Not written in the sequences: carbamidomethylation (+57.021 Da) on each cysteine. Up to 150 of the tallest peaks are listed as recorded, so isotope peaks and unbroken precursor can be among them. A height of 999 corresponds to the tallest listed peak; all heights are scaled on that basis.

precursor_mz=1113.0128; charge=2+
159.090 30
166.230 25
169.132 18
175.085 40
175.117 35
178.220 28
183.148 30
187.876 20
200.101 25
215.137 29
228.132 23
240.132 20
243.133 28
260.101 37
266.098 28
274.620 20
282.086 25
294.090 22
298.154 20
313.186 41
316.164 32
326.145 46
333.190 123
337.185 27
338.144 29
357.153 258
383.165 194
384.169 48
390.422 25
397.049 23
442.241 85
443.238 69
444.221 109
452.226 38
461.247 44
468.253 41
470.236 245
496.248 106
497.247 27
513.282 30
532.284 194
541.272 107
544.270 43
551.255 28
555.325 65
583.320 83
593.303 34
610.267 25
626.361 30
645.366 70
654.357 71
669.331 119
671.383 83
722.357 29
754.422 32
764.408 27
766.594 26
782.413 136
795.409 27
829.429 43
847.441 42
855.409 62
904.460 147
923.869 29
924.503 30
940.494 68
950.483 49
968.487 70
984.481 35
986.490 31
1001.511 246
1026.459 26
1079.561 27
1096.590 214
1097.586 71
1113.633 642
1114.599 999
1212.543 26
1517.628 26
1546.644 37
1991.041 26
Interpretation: unidentified

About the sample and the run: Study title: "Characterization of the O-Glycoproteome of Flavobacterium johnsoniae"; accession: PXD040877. Species sampled: Flavobacterium johnsoniae UW101. Protein cleavage by trypsin. Acquisition instrument: Orbitrap Fusion Lumos.